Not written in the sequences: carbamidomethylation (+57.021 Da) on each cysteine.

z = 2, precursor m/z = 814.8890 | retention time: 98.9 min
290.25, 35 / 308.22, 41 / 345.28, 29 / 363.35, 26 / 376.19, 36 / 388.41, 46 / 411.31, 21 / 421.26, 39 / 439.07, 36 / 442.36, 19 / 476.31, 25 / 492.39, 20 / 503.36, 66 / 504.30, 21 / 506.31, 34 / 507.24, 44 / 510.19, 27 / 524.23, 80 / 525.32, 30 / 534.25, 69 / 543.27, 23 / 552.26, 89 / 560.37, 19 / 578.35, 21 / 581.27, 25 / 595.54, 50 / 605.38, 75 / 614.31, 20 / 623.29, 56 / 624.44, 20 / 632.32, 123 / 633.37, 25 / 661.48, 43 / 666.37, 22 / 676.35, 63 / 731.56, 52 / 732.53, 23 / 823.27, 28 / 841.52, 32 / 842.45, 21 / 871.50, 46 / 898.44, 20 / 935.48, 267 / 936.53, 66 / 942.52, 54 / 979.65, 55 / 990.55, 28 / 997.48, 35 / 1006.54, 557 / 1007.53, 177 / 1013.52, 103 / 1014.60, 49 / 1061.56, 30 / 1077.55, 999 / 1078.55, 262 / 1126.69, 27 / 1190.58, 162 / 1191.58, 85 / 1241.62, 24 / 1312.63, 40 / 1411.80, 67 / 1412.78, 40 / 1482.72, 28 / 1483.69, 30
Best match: YGSMIAAM[Oxidation]GVEDAVAK
P(correct): 50%
Lower-ranked matches: YGSMLAAM[Oxidation]GVEDAVAK, probability 50%
Mass alone cannot separate the I and L versions.
Observed mass: 1627.763 Da
Peak assignments (best match): 290.25 is b3-H2O | 308.22 is b3 | 388.41 is y4 | 411.31 is a4 | 421.26 is b4-H2O | 439.07 is b4 | 503.36 is y5 | 504.30 is y5 M+1 | 524.23 is a5 | 534.25 is b5-H2O | 552.26 is b5 | 605.38 is b6-H2O | 614.31 is y6-H2O | 623.29 is b6 | 624.44 is b6 M+1 | 632.32 is y6 | 633.37 is y6 M+1 | 661.48 is y13++ | 666.37 is a7 | 676.35 is b7-H2O | 731.56 is y7 | 732.53 is y7 M+1 | 841.52 is b8 | 842.45 is b8 M+1 | 898.44 is b9 | 935.48 is y9 | 936.53 is y9 M+1 | 997.48 is b10 | 1006.54 is y10 | 1007.53 is y10 M+1 | 1077.55 is y11 | 1078.55 is y11 M+1 | 1190.58 is y12 | 1191.58 is y12 M+1 | 1241.62 is b12 | 1312.63 is b13 | 1411.80 is b14 | 1412.78 is b14 M+1 | 1482.72 is b15 | 1483.69 is b15 M+1

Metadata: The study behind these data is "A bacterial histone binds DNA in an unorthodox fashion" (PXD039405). Sample conditions: organism: Bdellovibrio bacteriovorus; material: cells; extract: sucrose gradient top fraction (soluble cytosolic proteins); method: LTQ Orbitrap Velos, CID, 120 min stepped gradient. Proteins were digested with trypsin. Ion dissociation was performed by CID. Fragments were measured at unit resolution, so match them within 0.5 m/z.